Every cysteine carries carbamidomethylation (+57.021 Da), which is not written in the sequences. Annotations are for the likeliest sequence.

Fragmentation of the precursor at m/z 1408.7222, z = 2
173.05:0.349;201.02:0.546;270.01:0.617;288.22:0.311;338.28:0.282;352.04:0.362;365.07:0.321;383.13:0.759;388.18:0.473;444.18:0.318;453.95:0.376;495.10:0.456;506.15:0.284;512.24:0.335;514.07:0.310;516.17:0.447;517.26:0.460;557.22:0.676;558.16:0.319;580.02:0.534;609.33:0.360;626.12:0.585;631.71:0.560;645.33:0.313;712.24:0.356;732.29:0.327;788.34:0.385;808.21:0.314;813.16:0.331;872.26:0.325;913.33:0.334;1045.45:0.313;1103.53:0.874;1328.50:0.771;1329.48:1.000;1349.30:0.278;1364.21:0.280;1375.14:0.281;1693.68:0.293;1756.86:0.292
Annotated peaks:
388.18 → y4
517.26 → y5 +E
788.34 → y8 +GLT
1045.45 → y11 +GTV
1328.50 → y14 +PEG
201.02 → b2 +SI
288.22 → b3 +S
270.01 → b3-H2O
383.13 → b4-H2O
512.24 → b5-H2O
173.05 → a2
Leading candidate: SISLENIPTAVFSEPEGGTVGLTEAAAR
Confidence: high
Chemical formula: C122H198N32O44; Calculated monoisotopic mass: 2815.4240 Da; Mass error: +2.1 ppm; Matched intensity: 31%; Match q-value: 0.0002; Organism: Trichodesmium erythraeum; Observed mass: 2815.430 Da; Residues whose order the peaks leave open: S1-I2, L4-E14, P15-G17, G18-V20, G21-T23, A25-R28

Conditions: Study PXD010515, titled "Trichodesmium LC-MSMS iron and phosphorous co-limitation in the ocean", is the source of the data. Source species: Trichodesmium erythraeum IMS101. The sample: strain: IMS101. Cleaved with trypsin. The mass spectrometer was Orbitrap Fusion. Fragment tolerance: 0.5 m/z.